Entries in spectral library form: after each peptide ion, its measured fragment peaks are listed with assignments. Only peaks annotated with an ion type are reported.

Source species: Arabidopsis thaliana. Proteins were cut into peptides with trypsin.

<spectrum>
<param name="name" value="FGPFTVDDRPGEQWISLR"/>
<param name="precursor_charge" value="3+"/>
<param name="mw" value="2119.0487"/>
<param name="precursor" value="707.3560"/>
<mz_array>155.081 159.092 175.120 187.071 217.132 245.129 302.151 621.339 639.327 678.853 736.369 785.904 836.423 909.959 958.489 986.996 1085.570</mz_array>
<intensity_array>0.04 0.04 0.04 0.03 0.21 0.08 0.06 0.09 0.28 0.32 0.26 0.49 1.00 0.56 0.21 0.24 0.07</intensity_array>
<ion>"int. GP" "imm(W)" "y1+" "int. GE" "int. PF-CO" "int. PF" "b3+" "y10++" "y16+++" "y11++" "y12++" "y13++" "y14++" "y15++" "y16++" "y17++" "y9+"</ion>
</spectrum>
Certainty: 0.99